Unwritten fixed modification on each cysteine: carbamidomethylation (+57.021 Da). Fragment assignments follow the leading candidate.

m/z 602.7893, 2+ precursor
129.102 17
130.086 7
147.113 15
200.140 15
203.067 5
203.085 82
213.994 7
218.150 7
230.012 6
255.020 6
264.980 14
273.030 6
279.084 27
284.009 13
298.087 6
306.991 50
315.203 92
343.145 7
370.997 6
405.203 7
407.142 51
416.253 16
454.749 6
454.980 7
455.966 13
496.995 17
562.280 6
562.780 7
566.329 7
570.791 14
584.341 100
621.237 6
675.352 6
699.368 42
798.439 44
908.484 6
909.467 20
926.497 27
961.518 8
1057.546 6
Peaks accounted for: {"584.341": "y6", "315.203": "y3", "407.142": "b3", "798.439": "y8", "699.368": "y7", "926.497": "y9", "279.084": "b2", "909.467": "y9-NH3", "129.102": "y1-H2O", "416.253": "y4", "147.113": "y1", "200.140": "y2-H2O", "570.791": "parent-CH4SO++", "343.145": "b3-CH4SO", "218.150": "y2", "566.329": "y6-H2O", "130.086": "y1-NH3", "621.237": "b5", "908.484": "y9-H2O", "454.749": "y9-H2O++"}
Matches:
#1 M[Oxidation]MQVDPATPAK, 80%
#2 MM[Oxidation]QVDPATPAK, 20%
The doubt is over which residue is modified.
From protein: Protein FAM153B (FAM153B, P0C7A2)
Taxon: Homo sapiens
Observed mass: 1203.564 Da

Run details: Organism of origin: Homo sapiens. The experiment used HCD for fragmentation.